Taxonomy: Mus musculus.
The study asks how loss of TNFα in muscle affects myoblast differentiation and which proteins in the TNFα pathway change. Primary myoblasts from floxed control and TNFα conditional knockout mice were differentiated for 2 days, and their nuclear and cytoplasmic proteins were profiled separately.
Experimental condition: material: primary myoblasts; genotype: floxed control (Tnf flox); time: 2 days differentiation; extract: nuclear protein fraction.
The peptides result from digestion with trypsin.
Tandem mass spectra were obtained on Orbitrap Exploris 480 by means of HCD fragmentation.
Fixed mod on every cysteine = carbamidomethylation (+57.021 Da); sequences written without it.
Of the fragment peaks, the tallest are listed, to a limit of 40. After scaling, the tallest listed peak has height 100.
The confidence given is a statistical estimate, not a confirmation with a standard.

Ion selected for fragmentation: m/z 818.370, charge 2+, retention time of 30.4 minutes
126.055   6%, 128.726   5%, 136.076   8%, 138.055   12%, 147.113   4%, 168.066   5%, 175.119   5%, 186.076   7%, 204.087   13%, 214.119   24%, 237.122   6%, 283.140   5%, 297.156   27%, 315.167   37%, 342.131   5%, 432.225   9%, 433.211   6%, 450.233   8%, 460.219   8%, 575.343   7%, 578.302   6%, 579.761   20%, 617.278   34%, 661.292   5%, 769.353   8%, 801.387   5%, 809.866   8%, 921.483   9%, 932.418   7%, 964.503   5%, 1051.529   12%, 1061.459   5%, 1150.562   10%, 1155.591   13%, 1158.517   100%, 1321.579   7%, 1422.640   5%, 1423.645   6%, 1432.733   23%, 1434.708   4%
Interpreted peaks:
y1	147.113
y5	617.278
y8	932.418
y9	1061.459
y10	1158.517
y10++	579.761
y11	1321.579
y11++	661.292
y12	1422.640
b2	214.119
b3	315.167
b3-H2O	297.156
b4-H2O	460.219
prec-NH3++	809.866
internal PED	342.131
immonium Y	136.076
y12 iso1	1423.645
Suggested sequence: VNTYPEDSLPDEEK (90%)
PTMs: none | Theoretical neutral mass: 1634.7312 Da | Share of listed intensity explained: 62% | Bond coverage: 7 of 13 | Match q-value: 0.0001 | Source protein: Mitogen-activated protein kinase kinase kinase kinase 5 (Map4k5, Q8BPM2) | Protein positions: 398-411 | Species: Mus musculus